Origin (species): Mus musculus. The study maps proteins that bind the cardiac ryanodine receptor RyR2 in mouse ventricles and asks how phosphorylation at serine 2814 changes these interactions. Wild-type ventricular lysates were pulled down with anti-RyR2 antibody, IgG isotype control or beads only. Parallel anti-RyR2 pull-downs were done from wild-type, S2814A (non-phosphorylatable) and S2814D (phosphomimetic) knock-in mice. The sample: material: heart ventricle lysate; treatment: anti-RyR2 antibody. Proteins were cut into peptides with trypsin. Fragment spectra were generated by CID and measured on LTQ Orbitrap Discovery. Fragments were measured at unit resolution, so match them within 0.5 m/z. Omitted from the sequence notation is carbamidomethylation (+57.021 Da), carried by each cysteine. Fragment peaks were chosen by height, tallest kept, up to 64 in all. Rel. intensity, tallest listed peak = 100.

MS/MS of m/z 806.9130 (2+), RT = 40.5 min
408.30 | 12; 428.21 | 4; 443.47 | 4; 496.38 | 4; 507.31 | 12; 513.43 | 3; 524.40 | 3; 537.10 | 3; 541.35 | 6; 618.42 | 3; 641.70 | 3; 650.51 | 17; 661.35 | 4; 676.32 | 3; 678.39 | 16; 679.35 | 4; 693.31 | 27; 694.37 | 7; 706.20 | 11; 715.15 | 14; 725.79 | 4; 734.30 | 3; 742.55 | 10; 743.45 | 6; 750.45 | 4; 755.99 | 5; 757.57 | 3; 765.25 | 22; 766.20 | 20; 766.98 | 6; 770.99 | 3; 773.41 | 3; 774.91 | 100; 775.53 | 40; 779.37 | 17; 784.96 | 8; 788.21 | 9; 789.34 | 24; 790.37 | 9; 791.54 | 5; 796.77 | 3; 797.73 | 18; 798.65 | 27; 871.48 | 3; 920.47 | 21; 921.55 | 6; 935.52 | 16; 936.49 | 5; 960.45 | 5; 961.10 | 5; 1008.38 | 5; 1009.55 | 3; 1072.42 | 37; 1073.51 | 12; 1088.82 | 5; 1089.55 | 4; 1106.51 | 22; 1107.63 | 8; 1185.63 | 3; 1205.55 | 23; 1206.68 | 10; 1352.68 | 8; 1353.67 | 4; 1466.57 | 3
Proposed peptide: LAENIHELWVM(+15.99)NK [very high, 99%]
Modifications: oxidation on M11; Formula: C72H113N19O21S; Mass error: +2.2 ppm; Backbone bonds with an ion: 11 of 12; Source protein: Ryanodine receptor 2 (Ryr2, E9Q401); Neutral mass: 1611.811 Da
Peaks accounted for: 1072.42 [y_8]; 693.31 [y_5]; 789.34 [b_7-H2O or y_6-NH3]; 1205.55 [b_10]; 1106.51 [b_9]; 920.47 [b_8]; 797.73 [precursor-H2O++]; 779.37 [a_7]; 650.51 [y_10++]; 678.39 [b_6]; 935.52 [y_7]; 715.15 [y_11++]; 408.30 [y_3]; 1073.51 [y_8 isotope]; 507.31 [y_4]; 1206.68 [b_10 isotope]; 1107.63 [b_9 isotope]; 1352.68 [b_11]; 694.37 [y_5 isotope]; 921.55 [b_8 isotope]; 541.35 [b_5]; 936.49 [y_7 isotope]; 1353.67 [b_11 isotope]; 679.35 [b_6 isotope]; 1089.55 [b_9-NH3]; 428.21 [b_4]; 750.45 [y_12++]; 661.35 [b_6-NH3]; 1185.63 [y_9]; 524.40 [b_5-NH3]; 513.43 [a_5]; 676.32 [y_5-NH3]; 1466.57 [b_12]